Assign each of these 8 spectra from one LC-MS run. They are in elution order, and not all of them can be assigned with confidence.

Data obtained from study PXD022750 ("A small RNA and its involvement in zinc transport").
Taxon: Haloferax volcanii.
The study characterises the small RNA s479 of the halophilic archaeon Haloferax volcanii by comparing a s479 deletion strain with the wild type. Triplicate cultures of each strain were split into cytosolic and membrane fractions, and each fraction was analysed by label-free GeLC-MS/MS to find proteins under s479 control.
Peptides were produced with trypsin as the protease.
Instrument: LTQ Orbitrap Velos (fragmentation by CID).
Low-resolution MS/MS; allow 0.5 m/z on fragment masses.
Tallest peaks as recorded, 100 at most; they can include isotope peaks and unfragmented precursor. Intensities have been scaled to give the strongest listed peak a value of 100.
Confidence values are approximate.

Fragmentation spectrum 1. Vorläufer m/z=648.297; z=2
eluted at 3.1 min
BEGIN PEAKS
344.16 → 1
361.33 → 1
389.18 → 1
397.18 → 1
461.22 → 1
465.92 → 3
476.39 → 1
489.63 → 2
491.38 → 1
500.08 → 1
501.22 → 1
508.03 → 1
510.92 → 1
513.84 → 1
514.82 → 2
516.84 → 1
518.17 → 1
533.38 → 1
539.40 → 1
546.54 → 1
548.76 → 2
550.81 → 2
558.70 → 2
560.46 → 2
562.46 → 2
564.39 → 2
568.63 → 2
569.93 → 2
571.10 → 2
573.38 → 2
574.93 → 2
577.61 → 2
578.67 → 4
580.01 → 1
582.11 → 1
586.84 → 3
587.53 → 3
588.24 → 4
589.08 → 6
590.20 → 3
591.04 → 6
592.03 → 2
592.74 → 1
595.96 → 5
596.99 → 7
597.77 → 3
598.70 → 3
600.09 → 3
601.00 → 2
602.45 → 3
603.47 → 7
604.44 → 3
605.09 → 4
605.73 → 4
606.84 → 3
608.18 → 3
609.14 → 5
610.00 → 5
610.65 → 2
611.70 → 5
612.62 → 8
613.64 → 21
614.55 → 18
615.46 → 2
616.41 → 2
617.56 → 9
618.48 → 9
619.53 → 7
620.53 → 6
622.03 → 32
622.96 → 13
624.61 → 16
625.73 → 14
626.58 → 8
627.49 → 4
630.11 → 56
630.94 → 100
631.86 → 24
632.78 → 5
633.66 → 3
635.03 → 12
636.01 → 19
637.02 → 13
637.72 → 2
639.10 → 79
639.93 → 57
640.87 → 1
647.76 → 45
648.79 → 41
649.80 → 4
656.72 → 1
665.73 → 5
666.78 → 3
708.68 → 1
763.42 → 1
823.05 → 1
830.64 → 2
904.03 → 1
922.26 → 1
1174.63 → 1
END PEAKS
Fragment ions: nothing assigned
Call: none found
Precursor neutral mass: 1294.579 Da

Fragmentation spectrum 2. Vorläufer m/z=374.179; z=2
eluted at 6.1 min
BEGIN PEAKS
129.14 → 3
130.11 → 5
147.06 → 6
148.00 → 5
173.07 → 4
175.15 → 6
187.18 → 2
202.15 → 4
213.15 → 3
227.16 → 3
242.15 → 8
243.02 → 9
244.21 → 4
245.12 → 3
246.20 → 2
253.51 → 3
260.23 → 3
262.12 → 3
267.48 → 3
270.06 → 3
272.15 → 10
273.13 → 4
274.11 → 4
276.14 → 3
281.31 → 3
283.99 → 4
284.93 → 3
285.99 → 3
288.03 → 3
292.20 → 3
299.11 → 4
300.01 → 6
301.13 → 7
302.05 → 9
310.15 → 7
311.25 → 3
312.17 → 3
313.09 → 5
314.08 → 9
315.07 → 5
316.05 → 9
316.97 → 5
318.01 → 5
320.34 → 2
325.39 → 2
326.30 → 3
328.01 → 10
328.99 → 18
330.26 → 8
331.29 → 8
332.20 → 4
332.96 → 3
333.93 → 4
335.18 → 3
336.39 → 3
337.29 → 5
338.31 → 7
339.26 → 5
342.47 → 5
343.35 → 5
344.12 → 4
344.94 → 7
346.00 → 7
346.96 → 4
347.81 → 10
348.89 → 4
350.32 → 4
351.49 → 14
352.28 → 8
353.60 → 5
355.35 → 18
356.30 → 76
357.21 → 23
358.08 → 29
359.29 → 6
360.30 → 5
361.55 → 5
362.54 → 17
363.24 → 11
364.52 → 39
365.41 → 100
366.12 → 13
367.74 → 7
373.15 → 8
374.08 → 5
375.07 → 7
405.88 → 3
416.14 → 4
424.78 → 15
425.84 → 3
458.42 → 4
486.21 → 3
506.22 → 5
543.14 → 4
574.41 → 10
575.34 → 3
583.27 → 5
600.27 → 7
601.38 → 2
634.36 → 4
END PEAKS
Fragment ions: nothing assigned
Call: no peptide assigned
Precursor neutral mass: 746.343 Da

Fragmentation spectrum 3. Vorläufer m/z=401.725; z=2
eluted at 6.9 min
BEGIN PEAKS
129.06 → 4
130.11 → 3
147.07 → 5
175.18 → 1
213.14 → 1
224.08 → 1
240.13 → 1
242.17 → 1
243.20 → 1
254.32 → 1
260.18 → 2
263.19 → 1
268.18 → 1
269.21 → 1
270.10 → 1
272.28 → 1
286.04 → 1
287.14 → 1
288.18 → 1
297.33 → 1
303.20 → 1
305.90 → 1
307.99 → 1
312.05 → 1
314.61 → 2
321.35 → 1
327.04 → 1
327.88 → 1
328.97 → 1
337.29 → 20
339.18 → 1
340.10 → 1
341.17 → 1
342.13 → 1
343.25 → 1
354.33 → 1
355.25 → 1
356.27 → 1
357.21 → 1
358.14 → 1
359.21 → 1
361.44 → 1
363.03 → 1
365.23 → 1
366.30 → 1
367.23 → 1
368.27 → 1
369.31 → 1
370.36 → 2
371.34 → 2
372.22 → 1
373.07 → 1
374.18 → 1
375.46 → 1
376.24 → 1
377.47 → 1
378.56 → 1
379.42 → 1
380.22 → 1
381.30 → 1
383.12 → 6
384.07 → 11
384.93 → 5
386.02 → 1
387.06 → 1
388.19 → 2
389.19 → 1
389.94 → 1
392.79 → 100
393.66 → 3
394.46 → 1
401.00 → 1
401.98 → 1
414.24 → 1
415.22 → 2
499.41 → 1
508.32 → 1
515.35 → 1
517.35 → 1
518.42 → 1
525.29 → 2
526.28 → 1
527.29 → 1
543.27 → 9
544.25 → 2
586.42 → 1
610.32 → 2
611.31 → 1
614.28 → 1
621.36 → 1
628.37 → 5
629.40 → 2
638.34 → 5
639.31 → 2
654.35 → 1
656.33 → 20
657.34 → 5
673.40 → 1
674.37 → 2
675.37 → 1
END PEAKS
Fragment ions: 147.07 (y1 +K); 337.29 (y6++); 543.27 (b5); 656.33 (b6 +L); 129.06 (y1-H2O); 638.34 (b6-H2O); 628.37 (a6); 392.79 (p-H2O++); 544.25 (b5 isotope); 639.31 (b6-H2O isotope); 657.34 (b6 isotope)
Call: EAARDLK (80%); alternatively something else (20%)
Precursor neutral mass: 801.435 Da

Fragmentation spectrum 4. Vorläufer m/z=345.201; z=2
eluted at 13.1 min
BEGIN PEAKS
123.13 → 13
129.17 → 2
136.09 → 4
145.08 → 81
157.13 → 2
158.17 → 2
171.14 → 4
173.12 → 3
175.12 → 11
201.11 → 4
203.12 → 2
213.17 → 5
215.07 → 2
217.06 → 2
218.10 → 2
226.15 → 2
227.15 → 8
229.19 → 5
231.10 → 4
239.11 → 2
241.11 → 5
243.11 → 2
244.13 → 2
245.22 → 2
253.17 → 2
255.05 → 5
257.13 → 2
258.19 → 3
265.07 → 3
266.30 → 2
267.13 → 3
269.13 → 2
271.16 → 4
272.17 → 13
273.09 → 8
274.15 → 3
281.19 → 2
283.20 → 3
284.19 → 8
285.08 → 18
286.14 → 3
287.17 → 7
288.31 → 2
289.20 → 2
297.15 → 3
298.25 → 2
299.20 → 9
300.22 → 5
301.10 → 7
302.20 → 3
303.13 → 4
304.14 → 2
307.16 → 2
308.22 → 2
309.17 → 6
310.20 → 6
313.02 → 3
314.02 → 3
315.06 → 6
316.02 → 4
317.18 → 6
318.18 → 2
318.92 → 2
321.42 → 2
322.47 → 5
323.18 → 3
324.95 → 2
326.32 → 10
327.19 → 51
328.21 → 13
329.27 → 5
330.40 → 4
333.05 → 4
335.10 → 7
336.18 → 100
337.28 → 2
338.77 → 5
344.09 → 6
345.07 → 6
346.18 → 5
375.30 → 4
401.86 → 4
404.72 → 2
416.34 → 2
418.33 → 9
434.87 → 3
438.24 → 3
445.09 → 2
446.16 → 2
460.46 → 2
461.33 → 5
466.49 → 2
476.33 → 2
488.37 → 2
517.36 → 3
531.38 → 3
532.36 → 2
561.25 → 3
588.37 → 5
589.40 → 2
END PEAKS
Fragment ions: 175.12 (y1 +R); 588.37 (y6); 173.12 (b2 +TA); 244.13 (b3 +A); 301.10 (b4 +G); 145.08 (a2); 336.18 (p-H2O++); 589.40 (y6 isotope)
Call: TAAGTLR (60%); alternatively something else (40%)
Precursor neutral mass: 688.387 Da

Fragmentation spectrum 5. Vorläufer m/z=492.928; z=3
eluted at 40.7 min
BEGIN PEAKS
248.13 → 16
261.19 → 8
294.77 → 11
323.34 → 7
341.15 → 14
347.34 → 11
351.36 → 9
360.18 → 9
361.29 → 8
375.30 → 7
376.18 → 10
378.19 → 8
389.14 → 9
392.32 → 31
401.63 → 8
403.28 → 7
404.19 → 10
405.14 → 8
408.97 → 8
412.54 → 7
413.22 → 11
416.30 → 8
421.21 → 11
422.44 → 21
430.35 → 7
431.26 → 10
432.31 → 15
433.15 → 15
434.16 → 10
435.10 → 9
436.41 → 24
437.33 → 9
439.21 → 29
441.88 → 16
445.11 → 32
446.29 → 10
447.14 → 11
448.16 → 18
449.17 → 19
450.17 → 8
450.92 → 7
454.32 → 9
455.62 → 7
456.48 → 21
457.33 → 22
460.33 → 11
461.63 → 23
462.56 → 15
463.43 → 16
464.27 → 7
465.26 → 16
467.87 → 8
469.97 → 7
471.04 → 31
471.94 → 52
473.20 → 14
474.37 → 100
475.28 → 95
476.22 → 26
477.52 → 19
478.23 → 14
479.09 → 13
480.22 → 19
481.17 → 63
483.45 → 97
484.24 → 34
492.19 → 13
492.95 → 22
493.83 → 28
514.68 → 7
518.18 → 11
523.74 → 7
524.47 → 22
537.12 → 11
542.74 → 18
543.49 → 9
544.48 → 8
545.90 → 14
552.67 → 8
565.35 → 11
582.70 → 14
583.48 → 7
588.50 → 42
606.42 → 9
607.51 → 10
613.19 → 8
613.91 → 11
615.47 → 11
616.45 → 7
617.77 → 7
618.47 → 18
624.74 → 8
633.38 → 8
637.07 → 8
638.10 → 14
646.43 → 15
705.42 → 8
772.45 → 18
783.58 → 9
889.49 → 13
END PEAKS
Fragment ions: nothing assigned
Call: unknown
Precursor neutral mass: 1475.762 Da

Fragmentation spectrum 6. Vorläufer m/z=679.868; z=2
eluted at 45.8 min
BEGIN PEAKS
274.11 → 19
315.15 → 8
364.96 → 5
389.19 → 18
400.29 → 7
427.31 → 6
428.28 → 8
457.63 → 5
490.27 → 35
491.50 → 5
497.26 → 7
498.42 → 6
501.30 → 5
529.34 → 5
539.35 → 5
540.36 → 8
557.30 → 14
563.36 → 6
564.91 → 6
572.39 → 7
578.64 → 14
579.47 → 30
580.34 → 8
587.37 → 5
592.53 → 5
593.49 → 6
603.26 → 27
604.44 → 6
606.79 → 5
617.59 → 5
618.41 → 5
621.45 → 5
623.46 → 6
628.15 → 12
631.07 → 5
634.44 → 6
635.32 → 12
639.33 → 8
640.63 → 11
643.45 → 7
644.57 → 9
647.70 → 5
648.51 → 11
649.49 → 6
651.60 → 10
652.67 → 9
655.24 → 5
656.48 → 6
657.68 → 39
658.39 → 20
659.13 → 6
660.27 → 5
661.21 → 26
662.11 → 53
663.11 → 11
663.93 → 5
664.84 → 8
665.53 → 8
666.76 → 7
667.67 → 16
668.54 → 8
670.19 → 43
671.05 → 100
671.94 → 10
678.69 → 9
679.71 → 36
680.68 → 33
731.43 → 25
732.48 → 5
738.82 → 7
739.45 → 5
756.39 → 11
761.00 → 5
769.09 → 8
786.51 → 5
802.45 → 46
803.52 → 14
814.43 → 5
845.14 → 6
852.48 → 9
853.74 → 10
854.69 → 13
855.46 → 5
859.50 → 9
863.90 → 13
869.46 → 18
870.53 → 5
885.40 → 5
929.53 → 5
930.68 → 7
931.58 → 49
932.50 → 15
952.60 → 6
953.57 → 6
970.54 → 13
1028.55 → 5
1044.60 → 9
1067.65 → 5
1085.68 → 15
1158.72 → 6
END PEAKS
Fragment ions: nothing assigned
Call: unidentified
Precursor neutral mass: 1357.721 Da

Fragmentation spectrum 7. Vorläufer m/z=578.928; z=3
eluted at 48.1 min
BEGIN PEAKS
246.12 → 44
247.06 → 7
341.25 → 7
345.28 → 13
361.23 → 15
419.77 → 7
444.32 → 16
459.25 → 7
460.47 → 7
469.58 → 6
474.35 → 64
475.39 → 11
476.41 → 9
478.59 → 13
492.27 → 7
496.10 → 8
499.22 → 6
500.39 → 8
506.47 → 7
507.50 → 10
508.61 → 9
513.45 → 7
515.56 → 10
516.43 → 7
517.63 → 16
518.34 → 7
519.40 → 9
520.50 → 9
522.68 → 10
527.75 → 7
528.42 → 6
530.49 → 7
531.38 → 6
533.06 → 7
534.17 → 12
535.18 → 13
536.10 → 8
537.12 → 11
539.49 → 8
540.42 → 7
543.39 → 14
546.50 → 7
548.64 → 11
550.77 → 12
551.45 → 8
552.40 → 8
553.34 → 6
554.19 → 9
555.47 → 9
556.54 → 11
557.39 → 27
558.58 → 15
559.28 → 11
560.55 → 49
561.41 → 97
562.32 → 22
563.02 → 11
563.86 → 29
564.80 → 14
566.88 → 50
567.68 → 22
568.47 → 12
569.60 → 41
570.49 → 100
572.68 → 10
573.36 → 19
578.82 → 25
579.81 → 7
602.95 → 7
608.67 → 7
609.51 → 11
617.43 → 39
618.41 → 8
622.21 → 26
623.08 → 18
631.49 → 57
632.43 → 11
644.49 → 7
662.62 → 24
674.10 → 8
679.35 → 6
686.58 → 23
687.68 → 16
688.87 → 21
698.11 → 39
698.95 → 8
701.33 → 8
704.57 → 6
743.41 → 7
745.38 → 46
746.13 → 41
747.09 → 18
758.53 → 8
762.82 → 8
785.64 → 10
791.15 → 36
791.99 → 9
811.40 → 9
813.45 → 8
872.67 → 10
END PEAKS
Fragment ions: 361.23 (y3 +EGR); 474.35 (y4 +L); 459.25 (b4); 566.88 (b10++); 631.49 (b11++ +E); 475.39 (y4 isotope)
Call: ELESTDDEVNELEGR (35%); alternatively something else (65%)
Precursor neutral mass: 1733.762 Da

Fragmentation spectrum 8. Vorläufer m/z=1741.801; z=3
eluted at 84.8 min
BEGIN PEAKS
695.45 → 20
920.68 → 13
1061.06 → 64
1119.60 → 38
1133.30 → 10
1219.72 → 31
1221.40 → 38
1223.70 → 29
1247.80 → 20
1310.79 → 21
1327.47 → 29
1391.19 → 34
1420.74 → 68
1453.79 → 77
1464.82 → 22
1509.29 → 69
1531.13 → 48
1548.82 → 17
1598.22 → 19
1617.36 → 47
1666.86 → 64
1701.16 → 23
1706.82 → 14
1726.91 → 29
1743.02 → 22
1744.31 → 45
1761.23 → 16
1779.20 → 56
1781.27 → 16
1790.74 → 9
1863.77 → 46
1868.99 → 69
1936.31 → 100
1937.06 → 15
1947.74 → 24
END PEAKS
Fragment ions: nothing assigned
Call: no peptide assigned
Precursor neutral mass: 5222.381 Da